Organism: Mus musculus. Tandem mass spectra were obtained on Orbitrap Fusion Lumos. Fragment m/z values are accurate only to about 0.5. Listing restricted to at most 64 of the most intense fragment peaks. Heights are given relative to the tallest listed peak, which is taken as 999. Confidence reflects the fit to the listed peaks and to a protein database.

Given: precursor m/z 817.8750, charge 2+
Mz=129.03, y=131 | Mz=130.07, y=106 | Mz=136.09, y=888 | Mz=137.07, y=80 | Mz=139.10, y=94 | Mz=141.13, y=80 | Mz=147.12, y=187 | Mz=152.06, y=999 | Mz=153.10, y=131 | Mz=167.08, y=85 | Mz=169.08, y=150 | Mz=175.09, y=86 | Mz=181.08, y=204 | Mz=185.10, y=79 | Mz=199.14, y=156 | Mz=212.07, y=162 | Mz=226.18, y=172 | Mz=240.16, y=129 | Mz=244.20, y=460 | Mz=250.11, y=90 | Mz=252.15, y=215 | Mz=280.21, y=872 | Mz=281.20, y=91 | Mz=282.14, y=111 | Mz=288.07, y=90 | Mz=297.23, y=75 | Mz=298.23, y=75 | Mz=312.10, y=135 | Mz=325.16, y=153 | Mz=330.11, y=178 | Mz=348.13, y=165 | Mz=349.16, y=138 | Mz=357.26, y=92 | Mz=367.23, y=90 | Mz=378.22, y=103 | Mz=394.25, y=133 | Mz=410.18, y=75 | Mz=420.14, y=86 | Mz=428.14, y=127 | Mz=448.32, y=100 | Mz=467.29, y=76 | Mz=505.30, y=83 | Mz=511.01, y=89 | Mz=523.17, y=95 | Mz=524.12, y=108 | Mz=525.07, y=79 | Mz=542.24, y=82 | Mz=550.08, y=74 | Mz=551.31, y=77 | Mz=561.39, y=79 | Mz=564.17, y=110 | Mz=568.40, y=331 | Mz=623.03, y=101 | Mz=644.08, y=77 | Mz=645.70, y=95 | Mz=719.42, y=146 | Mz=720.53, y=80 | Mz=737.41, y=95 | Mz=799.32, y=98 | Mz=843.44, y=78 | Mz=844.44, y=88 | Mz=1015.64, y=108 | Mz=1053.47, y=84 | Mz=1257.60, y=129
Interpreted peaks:
147.12,y1 +K
244.20,y2 +P
357.26,y3 +L
568.40,y5 +PN
843.44,y8 +SST
1015.64,y10 +GD
1257.60,y12 +NQ
378.22,b3 +S[Phospho]PL
129.03,y1-H2O
226.18,y2-H2O
551.31,y5-NH3
167.08,b2-H3PO4
280.21,b3-H3PO4
394.25,b4-H3PO4
Rank 1: S[Phospho]PLNQGDSSTPNLPK
Confidence: 90%
Lower-ranked matches: SPLNQGDSST[Phospho]PNLPK (5%)
Same sequence; the site is what is uncertain.
Chemical formula: C65H108N19O28P
Precursor mass error: +0.3 ppm
Bonds covered: 7 of 14
Protein: Histone lysine acetyltransferase CREBBP (Crebbp, P45481)
Protein positions: 120-134
Protein's organism: Mus musculus
Precursor neutral mass: 1633.735 Da
Stretches of unproven order: S1-L3, N4-Q5, G6-D7, S8-T10, P11-N12